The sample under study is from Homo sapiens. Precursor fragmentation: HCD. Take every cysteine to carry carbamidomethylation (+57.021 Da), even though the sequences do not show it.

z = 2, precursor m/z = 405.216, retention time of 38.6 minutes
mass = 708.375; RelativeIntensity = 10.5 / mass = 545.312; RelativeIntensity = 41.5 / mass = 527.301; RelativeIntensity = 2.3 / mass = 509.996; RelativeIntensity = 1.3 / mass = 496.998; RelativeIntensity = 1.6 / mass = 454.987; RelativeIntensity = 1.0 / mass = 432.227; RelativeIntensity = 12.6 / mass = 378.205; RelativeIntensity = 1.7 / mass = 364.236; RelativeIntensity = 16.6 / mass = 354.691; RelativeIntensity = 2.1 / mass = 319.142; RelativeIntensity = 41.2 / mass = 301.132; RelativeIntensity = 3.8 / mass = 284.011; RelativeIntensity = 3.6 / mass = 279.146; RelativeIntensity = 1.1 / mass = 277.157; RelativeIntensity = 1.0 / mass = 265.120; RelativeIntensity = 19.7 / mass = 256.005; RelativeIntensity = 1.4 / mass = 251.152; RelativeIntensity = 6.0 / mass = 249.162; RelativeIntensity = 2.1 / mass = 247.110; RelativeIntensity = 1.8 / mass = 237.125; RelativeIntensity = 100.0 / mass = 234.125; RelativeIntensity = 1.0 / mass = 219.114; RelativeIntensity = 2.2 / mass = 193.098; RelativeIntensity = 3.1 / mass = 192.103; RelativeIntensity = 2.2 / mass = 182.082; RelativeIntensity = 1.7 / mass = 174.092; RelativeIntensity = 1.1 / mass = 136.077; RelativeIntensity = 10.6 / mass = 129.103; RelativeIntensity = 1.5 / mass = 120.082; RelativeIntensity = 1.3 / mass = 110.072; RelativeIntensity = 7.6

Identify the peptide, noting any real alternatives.
TYIIHY
Reliability: confident

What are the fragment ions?
ion	m/z
y1	182.082
y2	319.142
y3	432.227
y4	545.312
y5	708.375
y5++	354.691
b2	265.120
b3	378.205
y2-H2O	301.132
y4-H2O	527.301
b2-H2O	247.110
a2	237.125
internal YI-CO	249.162
internal IH	251.152
internal YI	277.157
internal IIH	364.236
imm H	110.072
imm Y	136.077

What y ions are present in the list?
y1, y2, y3, y4 and y5.

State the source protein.
EF-hand domain-containing protein 1 (EFHC1, Q5JVL4), residues 261 to 266.

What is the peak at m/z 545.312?
At m/z 545.312: y4, corresponding to the last 4 residues (IIHY), charge 1+.